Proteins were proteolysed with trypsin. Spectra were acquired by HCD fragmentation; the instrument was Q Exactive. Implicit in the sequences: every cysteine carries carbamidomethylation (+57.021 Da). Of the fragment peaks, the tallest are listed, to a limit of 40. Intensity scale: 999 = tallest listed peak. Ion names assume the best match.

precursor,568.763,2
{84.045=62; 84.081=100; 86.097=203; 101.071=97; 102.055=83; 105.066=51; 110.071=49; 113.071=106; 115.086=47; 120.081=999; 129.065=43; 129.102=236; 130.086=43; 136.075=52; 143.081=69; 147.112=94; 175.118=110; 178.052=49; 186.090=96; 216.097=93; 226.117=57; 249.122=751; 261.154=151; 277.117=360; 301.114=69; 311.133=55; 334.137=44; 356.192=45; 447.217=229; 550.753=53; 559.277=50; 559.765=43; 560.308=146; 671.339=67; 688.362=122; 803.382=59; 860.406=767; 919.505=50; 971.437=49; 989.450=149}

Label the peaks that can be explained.
ion	m/z
imm. E-H2O	84.045
imm. K-NH3	84.081
imm. L/I	86.097
imm. Q	101.071
imm. E	102.055
imm. F	120.081
y(1)-H2O	129.102
y(1)-NH3	130.086
y(1)	147.112
a(2)	249.122
y(2)	261.154
b(2)	277.117
GDQ internal	301.114
b(3)	334.137
y(4)	447.217
y(6)-NH3	671.339
y(6)	688.362
y(7)	803.382
y(8)	860.406
y(9)-H2O	971.437
y(9)	989.450

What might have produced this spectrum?
FEGDQLGENK
Confidence in the match: 99%